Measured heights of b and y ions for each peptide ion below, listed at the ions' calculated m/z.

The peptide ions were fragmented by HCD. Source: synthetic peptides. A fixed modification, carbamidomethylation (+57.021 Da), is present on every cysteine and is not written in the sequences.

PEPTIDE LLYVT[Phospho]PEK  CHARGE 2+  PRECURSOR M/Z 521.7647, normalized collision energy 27
147.113|20 [y1]
227.175|320 [b2]
373.208|130 [y3]
390.239|40 [b3]
408.681|100 [y6 2+]
465.223|30 [y7 2+]
554.222|50 [y4]
653.291|150 [y5]
816.354|1000 [y6]
929.438|200 [y7]

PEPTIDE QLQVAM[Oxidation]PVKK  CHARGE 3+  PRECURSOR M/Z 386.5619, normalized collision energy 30
147.113|200 [y1]
236.168|100 [y4 2+]
242.150|110 [b2]
275.208|370 [y2]
309.686|70 [y5 2+]
345.204|130 [y6 2+]
370.208|70 [b3]
374.276|80 [y3]
394.739|80 [y7 2+]
469.277|70 [b4]
471.329|1000 [y4]
540.314|40 [b5]
618.364|150 [y5]
689.401|220 [y6]
788.470|40 [y7]

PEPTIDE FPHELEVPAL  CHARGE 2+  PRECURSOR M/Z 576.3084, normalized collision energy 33
132.102|210 [y1]
203.139|110 [y2]
245.128|30 [b2]
300.192|1000 [y3]
377.182|30 [b6 2+]
382.187|80 [b3]
399.260|30 [y4]
426.716|20 [b7 2+]
475.243|70 [b8 2+]
511.230|120 [b4]
624.314|110 [b5]
753.357|590 [b6]
852.425|860 [b7]
949.478|10 [b8]
1020.515|90 [b9]